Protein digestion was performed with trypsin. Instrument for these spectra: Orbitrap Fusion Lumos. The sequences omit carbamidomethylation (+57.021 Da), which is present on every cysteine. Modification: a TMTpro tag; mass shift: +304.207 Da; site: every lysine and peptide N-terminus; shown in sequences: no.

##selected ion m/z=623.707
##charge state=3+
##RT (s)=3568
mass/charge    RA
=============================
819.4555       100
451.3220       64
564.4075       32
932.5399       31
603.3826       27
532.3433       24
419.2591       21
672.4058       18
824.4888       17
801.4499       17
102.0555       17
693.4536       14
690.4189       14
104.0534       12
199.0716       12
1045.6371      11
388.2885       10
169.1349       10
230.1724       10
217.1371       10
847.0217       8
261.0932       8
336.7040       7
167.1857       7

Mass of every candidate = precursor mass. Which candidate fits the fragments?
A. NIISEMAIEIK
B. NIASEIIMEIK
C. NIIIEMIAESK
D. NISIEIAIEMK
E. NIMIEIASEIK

Final answer: B, NIASEIIMEIK. Number of matched b and y ions: 5 for A, 11 for B, 3 for C, 5 for D and 5 for E.

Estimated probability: 0.99
Peaks accounted for: 102.0555 (imm. E); 104.0534 (imm. M); 261.0932 (int(ME)); 419.2591 (b1); 451.3220 (y1); 532.3433 (b2); 564.4075 (y2); 603.3826 (b3); 672.4058 (b4-H2O); 690.4189 (b4); 693.4536 (y3); 801.4499 (b5-H2O); 819.4555 (b5); 824.4888 (y4); 932.5399 (b6); 1045.6371 (b7)